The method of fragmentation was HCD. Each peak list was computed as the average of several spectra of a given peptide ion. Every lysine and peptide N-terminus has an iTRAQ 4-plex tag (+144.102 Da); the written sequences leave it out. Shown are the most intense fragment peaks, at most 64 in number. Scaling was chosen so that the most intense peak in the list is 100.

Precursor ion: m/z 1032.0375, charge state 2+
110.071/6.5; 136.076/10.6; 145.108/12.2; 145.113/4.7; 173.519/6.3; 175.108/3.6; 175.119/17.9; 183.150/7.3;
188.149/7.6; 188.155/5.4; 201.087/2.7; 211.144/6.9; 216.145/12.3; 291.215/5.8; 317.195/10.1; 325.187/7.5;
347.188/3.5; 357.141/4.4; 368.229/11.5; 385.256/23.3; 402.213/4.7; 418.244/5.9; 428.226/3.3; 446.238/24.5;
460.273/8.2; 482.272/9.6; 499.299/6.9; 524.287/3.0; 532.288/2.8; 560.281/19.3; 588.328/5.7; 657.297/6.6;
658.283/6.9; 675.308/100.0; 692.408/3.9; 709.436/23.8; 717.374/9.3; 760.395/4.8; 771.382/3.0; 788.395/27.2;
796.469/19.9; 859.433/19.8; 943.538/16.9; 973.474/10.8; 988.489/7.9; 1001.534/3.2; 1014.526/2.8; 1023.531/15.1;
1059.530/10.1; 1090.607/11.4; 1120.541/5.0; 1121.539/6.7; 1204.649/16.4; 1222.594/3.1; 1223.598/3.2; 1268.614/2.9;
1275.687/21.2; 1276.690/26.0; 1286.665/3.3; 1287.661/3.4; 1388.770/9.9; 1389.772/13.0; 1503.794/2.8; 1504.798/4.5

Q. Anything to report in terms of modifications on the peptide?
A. Nope.

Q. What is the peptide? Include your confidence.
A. ATENDIANFFSPLNPIR (near certain, 99%)

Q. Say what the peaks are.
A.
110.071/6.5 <?>; 136.076/10.6 <?>; 145.108/12.2 <intact tag>; 145.113/4.7 <?>; 173.519/6.3 <?>; 175.108/3.6 <?>; 175.119/17.9 <y1>; 183.150/7.3 <int. PL-CO>;
188.149/7.6 <a1>; 188.155/5.4 <?>; 201.087/2.7 <?>; 211.144/6.9 <int. PL>; 216.145/12.3 <b1>; 291.215/5.8 <?>; 317.195/10.1 <b2>; 325.187/7.5 <int. PLN>;
347.188/3.5 <?>; 357.141/4.4 <?>; 368.229/11.5 <y3-NH3>; 385.256/23.3 <y3>; 402.213/4.7 <?>; 418.244/5.9 <a3>; 428.226/3.3 <b3-H2O>; 446.238/24.5 <b3>;
460.273/8.2 <?>; 482.272/9.6 <y4-NH3>; 499.299/6.9 <y4>; 524.287/3.0 <?>; 532.288/2.8 <a4>; 560.281/19.3 <b4>; 588.328/5.7 <?>; 657.297/6.6 <b5-H2O>;
658.283/6.9 <b5-NH3>; 675.308/100.0 <b5>; 692.408/3.9 <y6-NH3>; 709.436/23.8 <y6>; 717.374/9.3 <?>; 760.395/4.8 <a6>; 771.382/3.0 <?>; 788.395/27.2 <b6>;
796.469/19.9 <y7>; 859.433/19.8 <b7>; 943.538/16.9 <y8>; 973.474/10.8 <b8>; 988.489/7.9 <?>; 1001.534/3.2 <?>; 1014.526/2.8 <?>; 1023.531/15.1 <parent-NH3 2+>;
1059.530/10.1 <?>; 1090.607/11.4 <y9>; 1120.541/5.0 <b9>; 1121.539/6.7 <b9 13C>; 1204.649/16.4 <y10>; 1222.594/3.1 <?>; 1223.598/3.2 <?>; 1268.614/2.9 <?>;
1275.687/21.2 <y11>; 1276.690/26.0 <y11 13C>; 1286.665/3.3 <?>; 1287.661/3.4 <?>; 1388.770/9.9 <y12>; 1389.772/13.0 <y12 13C>; 1503.794/2.8 <y13>; 1504.798/4.5 <y13 13C>

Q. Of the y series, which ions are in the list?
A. y1, y3, y4, y6, y7, y8, y9, y10, y11, y12 and y13.

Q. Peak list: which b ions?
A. b1, b2, b3, b4, b5, b6, b7, b8 and b9.

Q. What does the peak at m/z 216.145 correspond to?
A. The signal at m/z 216.145 corresponds to b1, namely the first residue (A), charge 1+.